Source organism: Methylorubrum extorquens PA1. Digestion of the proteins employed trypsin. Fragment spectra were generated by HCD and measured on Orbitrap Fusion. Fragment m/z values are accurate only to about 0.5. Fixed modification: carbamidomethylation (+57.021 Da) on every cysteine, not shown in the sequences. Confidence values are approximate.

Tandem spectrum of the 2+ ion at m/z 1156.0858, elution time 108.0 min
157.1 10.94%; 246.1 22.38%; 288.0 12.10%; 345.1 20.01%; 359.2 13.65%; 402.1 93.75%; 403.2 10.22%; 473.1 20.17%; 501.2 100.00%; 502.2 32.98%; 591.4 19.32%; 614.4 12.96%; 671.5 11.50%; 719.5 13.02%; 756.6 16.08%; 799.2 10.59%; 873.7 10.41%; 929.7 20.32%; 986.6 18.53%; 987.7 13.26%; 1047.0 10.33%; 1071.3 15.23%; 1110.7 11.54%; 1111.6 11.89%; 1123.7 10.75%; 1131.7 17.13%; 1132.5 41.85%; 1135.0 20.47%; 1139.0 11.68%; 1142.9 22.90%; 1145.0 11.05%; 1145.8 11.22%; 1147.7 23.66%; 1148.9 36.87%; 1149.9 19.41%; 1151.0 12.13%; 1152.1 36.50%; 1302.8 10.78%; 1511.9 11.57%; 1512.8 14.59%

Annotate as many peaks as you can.
y5 (591.4), y6 (719.5), y8 (929.7), y9 (986.6), y14 (1511.9), y14++ (756.6), b1 (157.1), b3 (402.1), b4 (501.2), b5 (614.4), b6 (671.5), b3 isotope (403.2), b4 isotope (502.2), y9 isotope (987.7)

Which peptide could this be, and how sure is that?
[Carbamyl]-IMNVIGEPIDEAGPIQSDTLR (probable)

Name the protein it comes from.
ATP synthase subunit beta (atpD, A0A1S1P256), residues 98 to 118.